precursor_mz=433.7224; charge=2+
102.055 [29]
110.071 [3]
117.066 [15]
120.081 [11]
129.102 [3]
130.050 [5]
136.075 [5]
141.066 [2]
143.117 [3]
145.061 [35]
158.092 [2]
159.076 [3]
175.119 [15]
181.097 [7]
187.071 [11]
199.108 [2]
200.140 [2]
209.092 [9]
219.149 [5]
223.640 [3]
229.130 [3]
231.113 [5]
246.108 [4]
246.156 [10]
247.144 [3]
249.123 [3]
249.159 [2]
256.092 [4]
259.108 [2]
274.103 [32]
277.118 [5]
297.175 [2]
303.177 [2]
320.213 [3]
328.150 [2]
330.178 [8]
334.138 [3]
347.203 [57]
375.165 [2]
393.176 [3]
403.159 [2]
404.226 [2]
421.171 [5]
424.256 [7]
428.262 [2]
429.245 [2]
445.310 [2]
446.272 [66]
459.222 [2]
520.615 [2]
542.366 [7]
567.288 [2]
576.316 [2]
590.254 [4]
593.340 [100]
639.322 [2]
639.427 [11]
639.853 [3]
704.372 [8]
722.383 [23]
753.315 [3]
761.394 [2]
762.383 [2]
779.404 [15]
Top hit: SGEFVTAR
Reliability: 99%
Also possible: nothing close
Molecular formula: C37H59N11O13 | Calculated monoisotopic mass: 865.4294 Da | Error: +1.0 ppm | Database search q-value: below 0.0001 | Stretches of unproven order: none
Identified fragments:
mz,ion
593.340,y5
446.272,y4
347.203,y3
145.061,b2
274.103,b3
102.055,immonium E
722.383,y6
117.066,a2
779.404,y7
175.119,y1
120.081,immonium F
187.071,internal GE
246.156,y2
330.178,y3-NH3
704.372,y6-H2O
219.149,internal FV-CO
277.118,internal EF
421.171,b4
246.108,a3
256.092,b3-H2O
249.123,internal EF-CO
247.144,internal FV
159.076,internal GE-CO
229.130,y2-NH3
223.640,y4++
334.138,internal GEF
393.176,a4
297.175,y5++
158.092,y1-NH3
403.159,b4-H2O
576.316,y5-NH3
762.383,y7-NH3
429.245,y4-NH3
259.108,internal EF-H2O
761.394,y7-H2O
428.262,y4-H2O

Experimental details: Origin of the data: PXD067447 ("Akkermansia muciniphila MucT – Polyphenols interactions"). The sample material stems from Akkermansia muciniphila ATCC BAA-835. The protein sample was treated with trypsin for digestion. Setup: Orbitrap Exploris 480, HCD.